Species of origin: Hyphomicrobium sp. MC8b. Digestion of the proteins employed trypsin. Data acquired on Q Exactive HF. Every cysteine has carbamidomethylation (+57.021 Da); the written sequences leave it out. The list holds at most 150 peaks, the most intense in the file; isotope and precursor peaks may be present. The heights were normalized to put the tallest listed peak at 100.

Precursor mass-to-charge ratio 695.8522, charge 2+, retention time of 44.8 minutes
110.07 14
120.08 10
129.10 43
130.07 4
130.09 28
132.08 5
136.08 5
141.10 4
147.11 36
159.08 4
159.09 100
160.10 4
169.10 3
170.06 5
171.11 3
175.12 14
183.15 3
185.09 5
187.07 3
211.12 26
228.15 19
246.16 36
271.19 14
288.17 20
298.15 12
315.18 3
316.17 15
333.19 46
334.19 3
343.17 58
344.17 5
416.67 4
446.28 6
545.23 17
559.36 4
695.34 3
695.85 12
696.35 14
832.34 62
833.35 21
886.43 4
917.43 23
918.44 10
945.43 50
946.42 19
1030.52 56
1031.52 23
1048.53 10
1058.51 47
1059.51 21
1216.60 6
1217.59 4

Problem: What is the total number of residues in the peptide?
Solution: 12 residues.

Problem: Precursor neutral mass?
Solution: That works out to 1389.690 Da: (m/z − 1.00728) × 2.

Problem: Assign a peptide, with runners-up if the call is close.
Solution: ARN(+0.98)SDTGELLWK
Probability correct: 99%

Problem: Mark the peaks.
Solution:
129.10  y1-H2O
130.09  y1-NH3
147.11  y1
159.08  internal TG
159.09  Imm-W
160.10  Imm-W M+1
187.07  internal GE
211.12  b2-NH3
228.15  b2
315.18  a3
316.17  y2-NH3
333.19  y2
334.19  y2 M+1
343.17  b3
344.17  b3 M+1
416.67  b8^2
446.28  y3
545.23  b5
559.36  y4
695.85  precursor^2
696.35  precursor^2 M+1
832.34  b8
833.35  b8 M+1
917.43  a9
918.44  a9 M+1
945.43  b9
1030.52  y9-H2O
1031.52  y9-H2O M+1
1048.53  y9
1058.51  b10
1059.51  b10 M+1

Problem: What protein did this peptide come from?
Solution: Methanol dehydrogenase (Cytochrome) large subunit apoprotein (SAMN04488557_2193, A0A1I7NHC5, Hyphomicrobium facile), residues 530 to 541.